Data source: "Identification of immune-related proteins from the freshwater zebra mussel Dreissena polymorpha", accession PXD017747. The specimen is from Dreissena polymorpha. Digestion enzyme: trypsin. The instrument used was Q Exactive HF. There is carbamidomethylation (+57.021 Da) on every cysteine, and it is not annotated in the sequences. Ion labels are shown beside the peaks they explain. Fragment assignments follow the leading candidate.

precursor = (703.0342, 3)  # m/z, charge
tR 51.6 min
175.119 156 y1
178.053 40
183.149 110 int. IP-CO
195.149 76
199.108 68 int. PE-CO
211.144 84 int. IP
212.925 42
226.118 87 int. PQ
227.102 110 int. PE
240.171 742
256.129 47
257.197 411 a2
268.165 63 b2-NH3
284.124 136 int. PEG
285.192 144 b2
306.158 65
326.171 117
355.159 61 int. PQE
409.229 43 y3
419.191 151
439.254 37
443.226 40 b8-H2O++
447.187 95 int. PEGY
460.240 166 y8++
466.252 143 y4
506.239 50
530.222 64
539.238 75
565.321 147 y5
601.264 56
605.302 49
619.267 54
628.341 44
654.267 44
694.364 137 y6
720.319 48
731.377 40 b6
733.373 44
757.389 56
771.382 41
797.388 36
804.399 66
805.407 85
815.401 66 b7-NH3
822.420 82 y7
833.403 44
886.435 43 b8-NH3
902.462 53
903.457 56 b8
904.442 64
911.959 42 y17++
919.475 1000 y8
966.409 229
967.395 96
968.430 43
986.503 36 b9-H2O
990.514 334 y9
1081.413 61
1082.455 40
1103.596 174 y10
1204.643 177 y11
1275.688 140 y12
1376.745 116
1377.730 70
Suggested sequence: (carb)-KIPEGYTATLAPQEVGPHR (confidence 55%) / K(carb)IPEGYTATLAPQEVGPHR (confidence 35%)
The fragments leave the site open.
Protein's organism: Dreissena polymorpha | Precursor neutral mass: 2106.081 Da